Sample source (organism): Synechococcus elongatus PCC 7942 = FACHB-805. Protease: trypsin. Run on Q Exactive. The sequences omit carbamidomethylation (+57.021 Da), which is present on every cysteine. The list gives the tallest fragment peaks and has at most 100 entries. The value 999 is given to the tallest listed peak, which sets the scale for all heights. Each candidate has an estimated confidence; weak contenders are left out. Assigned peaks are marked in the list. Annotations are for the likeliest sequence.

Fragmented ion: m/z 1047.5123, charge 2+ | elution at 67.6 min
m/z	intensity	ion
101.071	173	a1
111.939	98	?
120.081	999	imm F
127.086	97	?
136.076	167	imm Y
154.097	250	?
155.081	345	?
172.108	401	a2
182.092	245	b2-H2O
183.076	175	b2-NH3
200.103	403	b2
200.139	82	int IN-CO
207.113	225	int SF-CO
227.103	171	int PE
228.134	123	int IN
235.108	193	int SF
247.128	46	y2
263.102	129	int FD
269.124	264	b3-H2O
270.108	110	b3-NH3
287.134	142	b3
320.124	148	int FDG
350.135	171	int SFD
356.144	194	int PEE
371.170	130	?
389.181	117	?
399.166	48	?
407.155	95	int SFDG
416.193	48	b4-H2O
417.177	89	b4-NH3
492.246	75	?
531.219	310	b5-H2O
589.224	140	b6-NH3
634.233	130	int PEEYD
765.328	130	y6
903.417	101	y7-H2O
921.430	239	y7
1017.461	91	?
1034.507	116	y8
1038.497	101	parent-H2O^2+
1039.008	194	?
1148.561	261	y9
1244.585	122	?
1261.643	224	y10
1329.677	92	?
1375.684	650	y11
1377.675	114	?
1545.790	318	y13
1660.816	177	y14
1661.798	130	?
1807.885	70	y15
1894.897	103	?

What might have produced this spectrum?
QASFDGINLNLRPEEYDL (prob. 0.99)

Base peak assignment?
The annotation at m/z 120.081 is imm F, which stands for the immonium ion of phenylalanine.

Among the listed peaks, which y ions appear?
y2, y6, y7, y8, y9, y10, y11, y13, y14 and y15.

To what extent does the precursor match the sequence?
Referenced to the computed m/z of 1047.5106, the error is +1.7 ppm.